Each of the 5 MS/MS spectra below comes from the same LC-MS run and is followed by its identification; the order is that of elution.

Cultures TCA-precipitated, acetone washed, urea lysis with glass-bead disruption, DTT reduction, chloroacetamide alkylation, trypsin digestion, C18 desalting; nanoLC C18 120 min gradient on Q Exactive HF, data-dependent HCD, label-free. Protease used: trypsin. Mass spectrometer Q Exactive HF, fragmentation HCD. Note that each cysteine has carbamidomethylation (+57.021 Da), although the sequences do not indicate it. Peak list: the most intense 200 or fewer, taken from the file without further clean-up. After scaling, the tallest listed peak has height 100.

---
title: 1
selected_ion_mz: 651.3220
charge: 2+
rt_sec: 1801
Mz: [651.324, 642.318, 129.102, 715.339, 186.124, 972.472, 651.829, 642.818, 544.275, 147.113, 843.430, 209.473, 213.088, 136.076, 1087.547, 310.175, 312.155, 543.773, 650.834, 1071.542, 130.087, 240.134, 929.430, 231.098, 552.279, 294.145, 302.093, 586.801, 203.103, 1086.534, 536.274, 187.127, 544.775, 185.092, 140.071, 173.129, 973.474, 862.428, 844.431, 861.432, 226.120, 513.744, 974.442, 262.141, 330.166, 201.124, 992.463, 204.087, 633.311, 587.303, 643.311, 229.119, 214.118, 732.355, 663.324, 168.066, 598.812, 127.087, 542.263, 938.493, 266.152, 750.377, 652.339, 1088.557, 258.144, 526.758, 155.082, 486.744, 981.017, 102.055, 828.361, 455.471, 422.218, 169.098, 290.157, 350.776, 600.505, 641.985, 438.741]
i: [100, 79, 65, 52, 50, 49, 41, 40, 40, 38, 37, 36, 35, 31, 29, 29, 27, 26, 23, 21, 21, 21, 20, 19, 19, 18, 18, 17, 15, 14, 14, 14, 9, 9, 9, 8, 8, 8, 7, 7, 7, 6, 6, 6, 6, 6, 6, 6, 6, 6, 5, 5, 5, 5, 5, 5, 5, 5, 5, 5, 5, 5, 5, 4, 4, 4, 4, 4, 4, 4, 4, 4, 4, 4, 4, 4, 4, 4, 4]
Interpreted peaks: 147.113: y1 +K, 310.175: y2 +Y, 552.279: y4 +NQ, 715.339: y5 +Y, 843.430: y6 +K, 422.218: y6(2+), 972.472: y7 +E, 486.744: y7(2+), 1071.542: y8 +V, 536.274: y8(2+), 586.801: y9(2+) +T, 231.098: b2 +ET, 330.166: b3 +V, 750.377: b6 +EKY, 992.463: b8 +NQ, 129.102: y1-18, 130.087: y1-17, 213.088: b2-18, 312.155: b3-18, 732.355: b6-18, 974.442: b8-18, 102.055: a1, 203.103: a2, 642.318: p-18(2+), 651.324: p(2+), 173.129: TV-28 internal, 201.124: TV internal, 229.119: VE internal, 240.134: EK-18 internal, 258.144: EK internal, 136.076: imm(Y), 587.303: y9(2+)+i, 642.818: p-18(2+)+i, 651.829: p(2+)+i, 844.431: y6+i, 973.474: y7+i
Peptide call: ETVEKYNQYK
P(correct): 99%
Modified residues: none
Chemical formula: C58H88N14O20
Precursor error: -0.4 ppm
From protein: Peptide chain release factor 1 (prfA, A0A3S6QPN0)
Residues: 46-55
Measured neutral mass: 1300.629 Da

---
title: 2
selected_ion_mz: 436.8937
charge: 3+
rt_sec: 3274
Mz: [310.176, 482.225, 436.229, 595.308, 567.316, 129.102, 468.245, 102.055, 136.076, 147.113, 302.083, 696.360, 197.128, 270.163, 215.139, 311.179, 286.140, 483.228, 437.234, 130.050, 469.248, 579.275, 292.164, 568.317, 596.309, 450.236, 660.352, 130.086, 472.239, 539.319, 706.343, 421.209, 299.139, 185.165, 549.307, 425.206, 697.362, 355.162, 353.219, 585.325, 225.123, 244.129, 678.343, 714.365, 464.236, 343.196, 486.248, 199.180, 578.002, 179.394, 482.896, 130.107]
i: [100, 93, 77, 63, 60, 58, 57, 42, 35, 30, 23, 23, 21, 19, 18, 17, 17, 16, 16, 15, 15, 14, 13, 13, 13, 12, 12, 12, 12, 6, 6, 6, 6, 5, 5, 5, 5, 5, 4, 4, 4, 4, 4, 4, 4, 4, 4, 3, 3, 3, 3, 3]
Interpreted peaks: 147.113: y1 +K, 310.176: y2 +Y, 425.206: y3 +D, 482.225: y4 +G, 595.308: y5 +L, 585.325: b5, 714.365: b6 +E, 129.102: y1-18, 130.086: y1-17, 292.164: y2-18, 706.343: y6-18, 225.123: b2-18, 353.219: b3-18, 468.245: b4-18, 567.316: b5-18, 696.360: b6-18, 102.055: a1, 215.139: a2, 244.129: KD internal, 286.140: LGD internal, 343.196: KDV internal, 472.239: KDVE internal, 136.076: imm(Y), 130.107: y1-18+i, 311.179: y2+i, 469.248: b4-18+i, 483.228: y4+i, 568.317: b5-18+i, 596.309: y5+i, 697.362: b6-18+i
Peptide call: EIKDVELGDYK
P(correct): 99%
Modified residues: none
Chemical formula: C58H93N13O21
Precursor error: -1.2 ppm
From protein: Large ribosomal subunit protein uL3 (rplC, A0A3Q8CWZ4)
Residues: 83-93
Measured neutral mass: 1307.659 Da

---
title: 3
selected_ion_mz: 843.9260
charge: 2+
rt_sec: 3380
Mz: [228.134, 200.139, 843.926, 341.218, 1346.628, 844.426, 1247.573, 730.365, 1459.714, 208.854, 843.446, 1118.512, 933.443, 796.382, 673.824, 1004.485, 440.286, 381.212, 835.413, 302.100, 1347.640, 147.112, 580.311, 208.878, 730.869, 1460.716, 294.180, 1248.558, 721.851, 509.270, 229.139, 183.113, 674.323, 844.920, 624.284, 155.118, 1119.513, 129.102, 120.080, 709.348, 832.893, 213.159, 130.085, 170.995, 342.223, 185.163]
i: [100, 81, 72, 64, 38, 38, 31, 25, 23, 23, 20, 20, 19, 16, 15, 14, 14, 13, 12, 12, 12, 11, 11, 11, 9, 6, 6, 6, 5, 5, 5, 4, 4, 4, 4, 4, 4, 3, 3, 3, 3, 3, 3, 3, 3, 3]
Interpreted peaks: 147.112: y1 +K, 294.180: y2 +F, 381.212: y3 +S, 509.270: y4 +Q, 580.311: y5 +A, 709.348: y6 +E, 796.382: y7 +S, 933.443: y8 +H, 1004.485: y9 +A, 1118.512: y10 +N, 1247.573: y11 +E, 624.284: y11(2+), 1346.628: y12 +V, 673.824: y12(2+), 1459.714: y13 +I, 730.365: y13(2+), 228.134: b2 +NI, 341.218: b3 +I, 440.286: b4 +V, 129.102: y1-18, 130.085: y1-17, 721.851: y13-17(2+), 200.139: a2, 835.413: p-17(2+), 843.926: p(2+), 185.163: IV-28 internal, 213.159: IV internal, 120.080: imm(F), 229.139: b2+i, 342.223: b3+i, 674.323: y12(2+)+i, 730.869: y13(2+)+i, 844.426: p(2+)+i, 1119.513: y10+i, 1347.640: y12+i, 1460.716: y13+i
Peptide call: NIIVENAHSEAQSFK
P(correct): 99%
Modified residues: none
Chemical formula: C73H115N21O25
Precursor error: +0.1 ppm
From protein: ATP synthase subunit b (atpF, A0A3Q8C9U4)
Residues: 100-114
Measured neutral mass: 1685.837 Da

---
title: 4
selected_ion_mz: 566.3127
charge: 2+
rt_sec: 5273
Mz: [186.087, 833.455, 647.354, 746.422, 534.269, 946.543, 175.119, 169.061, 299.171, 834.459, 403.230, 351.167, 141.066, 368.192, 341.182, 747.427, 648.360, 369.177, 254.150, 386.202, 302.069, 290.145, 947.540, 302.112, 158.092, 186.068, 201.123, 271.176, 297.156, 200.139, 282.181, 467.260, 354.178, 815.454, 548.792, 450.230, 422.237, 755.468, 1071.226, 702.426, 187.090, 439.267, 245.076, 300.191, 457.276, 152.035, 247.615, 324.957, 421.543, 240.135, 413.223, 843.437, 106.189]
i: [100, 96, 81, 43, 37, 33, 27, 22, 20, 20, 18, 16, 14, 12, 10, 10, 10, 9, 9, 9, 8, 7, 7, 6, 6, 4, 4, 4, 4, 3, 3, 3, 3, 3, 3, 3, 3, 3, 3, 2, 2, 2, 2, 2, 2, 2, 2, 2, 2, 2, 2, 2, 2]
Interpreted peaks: 175.119: y1 +R, 290.145: y2 +D, 403.230: y3 +L, 534.269: y4 +M, 647.354: y5 +L, 746.422: y6 +V, 833.455: y7 +S, 946.543: y8 +L, 186.087: b2 +AN, 299.171: b3 +L, 386.202: b4 +S, 169.061: b2-17, 368.192: b4-18, 369.177: b4-17, 467.260: b5-18, 158.092: a2, 271.176: a3, 201.123: LS internal, 282.181: LSV-18 internal, 300.191: LSV internal, 187.090: b2+i, 648.360: y5+i, 747.427: y6+i, 834.459: y7+i, 947.540: y8+i
Peptide call: ANLSVLMLDR
P(correct): 99%
Modified residues: none
Chemical formula: C48H86N14O15S
Precursor error: -0.8 ppm
Measured neutral mass: 1130.611 Da

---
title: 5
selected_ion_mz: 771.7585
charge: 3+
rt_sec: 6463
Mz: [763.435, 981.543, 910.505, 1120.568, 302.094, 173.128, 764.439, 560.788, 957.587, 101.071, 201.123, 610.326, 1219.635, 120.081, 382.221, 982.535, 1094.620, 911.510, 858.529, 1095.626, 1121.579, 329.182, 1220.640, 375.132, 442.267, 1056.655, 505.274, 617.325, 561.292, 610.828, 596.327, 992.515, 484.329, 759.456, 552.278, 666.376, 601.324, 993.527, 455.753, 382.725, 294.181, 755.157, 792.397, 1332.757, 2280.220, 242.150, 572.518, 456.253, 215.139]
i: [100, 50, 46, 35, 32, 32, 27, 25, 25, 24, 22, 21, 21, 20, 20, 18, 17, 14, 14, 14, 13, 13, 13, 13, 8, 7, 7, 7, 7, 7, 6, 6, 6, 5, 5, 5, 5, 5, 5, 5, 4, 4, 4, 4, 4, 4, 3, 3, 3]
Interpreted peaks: 294.181: y2 +FK, 666.376: y6, 763.435: y7 +P, 382.221: y7(2+), 910.505: y8 +F, 455.753: y8(2+), 981.543: y9 +A, 1094.620: y10 +L, 201.123: b2 +SL, 329.182: b3 +Q, 442.267: b4 +L, 992.515: b9, 1120.568: b10 +Q, 560.788: b10(2+), 1219.635: b11 +V, 610.326: b11(2+), 552.278: b10-17(2+), 601.324: b11-18(2+), 173.128: a2, 215.139: TL internal, 242.150: LQ internal, 617.325: PGTTLF internal, 101.071: imm(Q), 120.081: imm(F), 382.725: y7(2+)+i, 456.253: y8(2+)+i, 561.292: b10(2+)+i, 610.828: b11(2+)+i, 764.439: y7+i, 911.510: y8+i, 993.527: b9+i, 1095.626: y10+i, 1121.579: b10+i, 1220.640: b11+i
Peptide call: SLQLINHGEQVLAFPGTTLFK
P(correct): 99%
Modified residues: none
Chemical formula: C107H169N27O30
Precursor error: +0.3 ppm
From protein: Quinone-dependent D-lactate dehydrogenase (dld, A0A3Q8CZ26)
Residues: 96-116
Measured neutral mass: 2312.254 Da